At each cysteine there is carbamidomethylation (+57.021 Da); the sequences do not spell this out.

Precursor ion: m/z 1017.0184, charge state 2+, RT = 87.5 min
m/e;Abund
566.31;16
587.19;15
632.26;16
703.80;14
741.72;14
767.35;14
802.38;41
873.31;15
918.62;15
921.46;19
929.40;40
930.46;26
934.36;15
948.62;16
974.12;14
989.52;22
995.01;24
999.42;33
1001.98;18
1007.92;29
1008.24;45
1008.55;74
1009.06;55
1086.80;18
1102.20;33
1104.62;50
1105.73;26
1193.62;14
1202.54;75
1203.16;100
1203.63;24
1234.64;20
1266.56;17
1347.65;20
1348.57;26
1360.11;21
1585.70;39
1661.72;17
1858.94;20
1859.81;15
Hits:
* RVETSLNEGLSLSQAWSR [fairly confident]
PTMs: none
Formula: C86H141N27O30
Explained intensity: 26%
Bonds covered: 5 of 17
Source protein: Photosystem II CP47 reaction center protein (psbB, Q2WEE6)
Protein positions: 265-282
Observed mass: 2032.022 Da
Matched peaks: 929.40 -> b8, 930.46 -> b8 isotope, 934.36 -> y8, 1008.24 -> parent-H2O^2, 1104.62 -> y10, 1105.73 -> y10 isotope, 1347.65 -> y12, 1585.70 -> b15, 1858.94 -> b17, 1859.81 -> b17 isotope

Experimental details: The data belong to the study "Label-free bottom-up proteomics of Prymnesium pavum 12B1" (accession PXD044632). Sample organism: Prymnesium parvum. Lyophilized cells lysed in urea/SDS buffer, sonicated, reduced (DTT), alkylated (IAA), trypsin digested; nanoLC C18 (150 mm) 183-min gradient, Orbitrap Fusion positive mode, data-dependent HCD with ion-trap MS2. Sample conditions: strain: 12B1; material: lyophilized cell pellet; extract: tryptic peptides (urea/SDS lysate). The protease here was trypsin. How were the spectra acquired? On Orbitrap Fusion, using CID. Fragment m/z values are accurate only to about 0.5.